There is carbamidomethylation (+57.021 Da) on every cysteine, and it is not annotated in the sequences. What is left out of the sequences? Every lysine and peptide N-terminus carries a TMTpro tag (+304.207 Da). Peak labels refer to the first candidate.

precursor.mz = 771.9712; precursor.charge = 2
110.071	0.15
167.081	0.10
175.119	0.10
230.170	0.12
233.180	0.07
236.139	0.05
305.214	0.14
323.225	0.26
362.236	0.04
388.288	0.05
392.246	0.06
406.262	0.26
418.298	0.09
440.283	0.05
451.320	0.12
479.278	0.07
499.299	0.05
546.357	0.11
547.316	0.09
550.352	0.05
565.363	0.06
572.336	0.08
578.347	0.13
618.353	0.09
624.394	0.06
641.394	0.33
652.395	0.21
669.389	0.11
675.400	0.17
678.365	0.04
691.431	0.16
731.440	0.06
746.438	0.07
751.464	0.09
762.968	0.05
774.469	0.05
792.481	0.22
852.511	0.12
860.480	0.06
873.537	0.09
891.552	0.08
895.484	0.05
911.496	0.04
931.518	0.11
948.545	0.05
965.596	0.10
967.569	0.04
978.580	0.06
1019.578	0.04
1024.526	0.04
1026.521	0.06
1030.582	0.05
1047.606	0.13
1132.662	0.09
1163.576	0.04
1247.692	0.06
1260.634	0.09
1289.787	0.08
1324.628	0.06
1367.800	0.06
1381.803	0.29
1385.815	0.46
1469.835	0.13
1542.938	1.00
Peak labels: y1 = 451.32; y2 = 565.36; y3 = 652.40; y4 = 751.46; y5 = 852.51; y6 = 965.60; b1 = 392.25; b2 = 479.28; b3 = 578.35; b4 = 691.43; b5 = 792.48; b6 = 891.55; b7 = 978.58; b5-H2O = 774.47; b6-H2O = 873.54; a3 = 550.35; precursor-H2O^2 = 762.97; precursor = 1542.94; tag ion = 305.21
Proposed peptide: SSVLTVSNK
Est. probability: 99%
Molecular formula: C55[13C]14H121N13[15N]4O21; Calculated monoisotopic mass: 1541.9274 Da; Precursor error: +0.3 ppm; Source protein: Nucleoporin 214 (Nup214, D4ACK1); Position in protein: 39-47

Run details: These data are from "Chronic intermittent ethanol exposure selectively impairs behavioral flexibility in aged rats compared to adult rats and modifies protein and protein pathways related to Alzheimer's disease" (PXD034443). Derived from Rattus norvegicus. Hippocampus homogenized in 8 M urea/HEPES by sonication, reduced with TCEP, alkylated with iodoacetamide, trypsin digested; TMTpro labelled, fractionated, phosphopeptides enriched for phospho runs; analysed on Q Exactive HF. Proteins were digested with trypsin. Spectra were acquired on Q Exactive HF.